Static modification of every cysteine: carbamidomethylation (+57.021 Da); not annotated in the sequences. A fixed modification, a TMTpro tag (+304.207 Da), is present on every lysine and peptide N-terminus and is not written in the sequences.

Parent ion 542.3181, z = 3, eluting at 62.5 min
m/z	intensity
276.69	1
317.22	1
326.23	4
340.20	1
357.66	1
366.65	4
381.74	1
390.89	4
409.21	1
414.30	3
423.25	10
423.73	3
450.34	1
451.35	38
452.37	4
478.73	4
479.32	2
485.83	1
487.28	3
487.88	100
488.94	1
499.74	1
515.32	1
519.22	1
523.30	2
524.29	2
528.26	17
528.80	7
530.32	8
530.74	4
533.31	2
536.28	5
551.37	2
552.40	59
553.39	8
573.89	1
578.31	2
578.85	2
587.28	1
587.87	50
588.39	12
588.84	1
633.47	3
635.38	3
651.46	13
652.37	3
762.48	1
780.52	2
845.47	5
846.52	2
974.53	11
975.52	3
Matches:
#1 TGDGPLEVTK	0.99
Modifications: only the fixed ones
Formula: C59[13C]14H123N13[15N]4O23
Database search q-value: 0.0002
Organism: Streptomyces formicae
Precursor neutral mass: 1623.932 Da
Residues whose order the peaks leave open: T1-G4
Peaks accounted for: y3^2+ (326.23); b5^2+ (366.65); y4^2+ (390.89); b6-H2O^2+ (414.30); b6^2+ (423.25); y1 (451.35); y1 13C (452.37); b7-H2O^2+ (478.73); b7^2+ (487.88); b8-H2O^2+ (528.26); y2 (552.40); y2 13C (553.39); b9-H2O^2+ (578.85); b9^2+ (587.87); y3-H2O (633.47); b4 (635.38); y3 (651.46); y3 13C (652.37); y4 (780.52); b6 (845.47); b6 13C (846.52); b7 (974.53); b7 13C (975.52)

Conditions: The sample was taken from Streptomyces formicae. Sample details: material: whole-cell biomass; medium: SFM agar; time: 5 days growth. Digest: trypsin. Mass spectrometer Orbitrap Eclipse, fragmentation CID. Fragment masses are of low resolution, good to about 0.5 m/z.